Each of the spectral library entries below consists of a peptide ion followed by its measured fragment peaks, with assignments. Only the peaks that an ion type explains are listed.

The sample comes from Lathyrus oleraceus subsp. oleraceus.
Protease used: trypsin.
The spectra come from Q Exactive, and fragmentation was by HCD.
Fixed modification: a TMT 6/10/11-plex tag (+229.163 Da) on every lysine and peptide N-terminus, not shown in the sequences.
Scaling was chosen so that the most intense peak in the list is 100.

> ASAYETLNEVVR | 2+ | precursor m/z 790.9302
{112.087, 8} [Imm-R-17], {136.076, 82} [Imm-Y], {158.092, 10} [y_1-17], {175.119, 51} [y_1],
{216.098, 10} [internal NE-28], {226.082, 33} [internal NE-18], {230.170, 100} [intact tag], {244.093, 37} [internal NE],
{257.161, 10} [y_2-17], {273.212, 17} [a_1], {274.187, 6} [y_2], {293.113, 5} [internal YE],
{301.208, 22} [b_1], {343.162, 8} [internal NEV], {356.230, 6} [y_3-17], {360.245, 8} [a_2],
{373.256, 11} [y_3], {388.238, 20} [b_2], {431.282, 7} [a_3], {459.277, 22} [b_3],
{594.343, 7} [a_4], {622.337, 12} [b_4], {723.390, 5} [a_5], {751.380, 25} [b_5],
{830.476, 11} [y_7], {834.419, 15} [b_6-18], {852.430, 25} [b_6], {965.518, 6} [b_7],
{1079.558, 7} [b_8], {1193.618, 9} [y_10], {1208.607, 9} [b_9], {1280.647, 9} [y_11]
How sure: confident, 99%

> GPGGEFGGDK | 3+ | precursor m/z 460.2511
{115.051, 4} [internal GG], {120.081, 100} [Imm-F], {145.061, 1} [internal GD-28], {173.056, 2} [internal GD],
{177.102, 3} [internal FG-28], {187.071, 3} [internal GE], {205.097, 3} [internal FG], {212.103, 2} [internal PGG],
{230.170, 36} [intact tag], {246.155, 1} [y_2^2+], {259.197, 3} [a_1], {287.192, 13} [b_1],
{356.250, 1} [a_2], {359.250, 1} [y_1-17], {376.276, 35} [y_1], {384.245, 1} [b_2],
{413.270, 3} [a_3], {441.266, 17} [b_3], {470.293, 9} [a_4], {473.294, 1} [y_2-18],
{491.303, 9} [y_2], {498.288, 27} [b_4], {548.324, 14} [y_3], {599.335, 32} [a_5],
{605.345, 20} [y_4], {627.330, 37} [b_5], {752.417, 1} [y_5]
How sure: confident, 99%

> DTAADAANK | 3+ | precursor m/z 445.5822
{115.087, 5} [internal AA-28], {143.081, 3} [internal AA], {159.076, 9} [internal AD-28], {186.087, 2} [internal AN],
{187.071, 13} [internal AD], {230.170, 61} [intact tag], {258.109, 2} [internal AAD], {345.197, 24} [b_1],
{376.275, 36} [y_1], {418.250, 11} [a_2], {428.234, 5} [b_2-18], {473.292, 17} [y_2-17],
{489.286, 14} [a_3], {490.319, 54} [y_2], {499.271, 5} [b_3-18], {517.282, 62} [b_3],
{544.328, 4} [y_3-17], {560.323, 6} [a_4], {561.356, 17} [y_3], {588.319, 31} [b_4],
{615.368, 1} [y_4-17], {632.393, 2} [y_4], {685.334, 2} [b_5-18], {703.345, 100} [b_5],
{746.385, 2} [a_6], {774.381, 7} [b_6]
How sure: confident, 99%

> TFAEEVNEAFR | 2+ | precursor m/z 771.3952
{112.087, 8} [Imm-R-17], {120.081, 46} [Imm-F], {158.092, 24} [y_1-17], {175.119, 62} [y_1],
{191.118, 12} [internal FA-28], {201.087, 12} [internal AE], {214.118, 9} [internal VN], {219.112, 13} [internal FA],
{230.170, 100} [intact tag], {241.082, 7} [internal EE-18], {244.093, 16} [internal NE], {259.092, 10} [internal EE],
{303.223, 27} [a_1], {305.161, 19} [y_2-17], {315.129, 12} [internal NEA], {322.188, 7} [y_2],
{330.129, 8} [internal AEE], {331.218, 41} [b_1], {343.161, 6} [internal EVN], {348.155, 6} [internal FAE],
{376.199, 9} [y_3-17], {393.224, 28} [y_3], {450.293, 11} [a_2], {477.198, 7} [internal FAEE],
{478.286, 25} [b_2], {549.323, 24} [b_3], {619.284, 7} [y_5-17], {650.371, 8} [a_4],
{678.366, 36} [b_4], {735.380, 17} [y_6], {779.412, 13} [a_5], {807.408, 59} [b_5],
{864.423, 12} [y_7], {878.485, 7} [a_6], {906.477, 20} [b_6], {993.464, 6} [y_8],
{1020.524, 11} [b_7], {1064.506, 10} [y_9], {1211.570, 13} [y_10]
How sure: confident, 99%

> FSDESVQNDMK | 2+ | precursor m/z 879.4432
{120.081, 25} [Imm-F], {227.066, 3} [internal DE-18], {230.170, 100} [intact tag], {245.076, 3} [internal DE],
{332.108, 2} [internal SDE], {349.243, 12} [a_1], {358.136, 3} [internal QND], {376.275, 26} [y_1],
{377.238, 13} [b_1], {436.276, 2} [a_2], {464.270, 6} [b_2], {507.315, 39} [y_2],
{579.297, 34} [b_3], {622.342, 6} [y_3], {680.344, 6} [a_4], {708.339, 13} [b_4],
{719.360, 2} [y_4-17], {736.384, 5} [y_4], {767.379, 7} [a_5], {777.362, 5} [b_5-18],
{795.371, 19} [b_5], {847.420, 3} [y_5-17], {864.443, 4} [y_5], {866.444, 7} [a_6],
{876.428, 2} [b_6-18], {894.438, 6} [b_6], {994.501, 3} [a_7], {1022.501, 6} [b_7],
{1050.545, 3} [y_7], {1136.547, 2} [b_8], {1251.568, 6} [b_9]
How sure: confident, 99%